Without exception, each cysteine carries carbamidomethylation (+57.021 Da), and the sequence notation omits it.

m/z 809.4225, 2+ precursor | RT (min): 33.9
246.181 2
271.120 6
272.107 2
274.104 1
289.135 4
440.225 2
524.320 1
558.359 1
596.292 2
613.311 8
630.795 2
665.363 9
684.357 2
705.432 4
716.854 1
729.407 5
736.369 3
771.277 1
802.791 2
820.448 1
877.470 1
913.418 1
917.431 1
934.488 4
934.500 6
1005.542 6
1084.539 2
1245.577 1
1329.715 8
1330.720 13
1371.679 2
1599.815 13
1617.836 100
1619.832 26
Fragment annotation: {"y2": 246.181, "b2-H2O": 271.120, "b2-NH3": 272.107, "b2": 289.135, "y5": 558.359, "b5-NH3": 596.292, "b5": 613.311, "y13++": 665.363, "b6": 684.357, "y6": 705.432, "y14++": 729.407, "b14++": 736.369, "y7": 820.448, "y8": 877.470, "b9": 913.418, "y9": 934.500, "y10": 1005.542, "y13": 1329.715, "p": 1617.836}
Assignment: CKPQVAGGDFAQLVK (0.99)
Formula: C71H116N20O21S
Calculated monoisotopic mass: 1616.8345 Da
Bonds covered: 10 of 14
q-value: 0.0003
From protein: Uncharacterized protein (CCNA_03557, A0A0H3CBW5)

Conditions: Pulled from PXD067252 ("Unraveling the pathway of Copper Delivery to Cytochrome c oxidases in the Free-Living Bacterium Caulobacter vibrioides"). Material from Caulobacter vibrioides NA1000 was analysed. Washed cell pellets lysed by pressure disruption with 0.01% SDS; FASP with DTT/iodoacetamide and overnight trypsin digestion; nanoElute C18 25 cm nano-LC coupled to timsTOF Pro, DDA-PASEF, Mascot search. Experimental condition: strain: NA1000; material: whole cells. Digestion was done with trypsin. Acquisition was done on timsTOF Pro.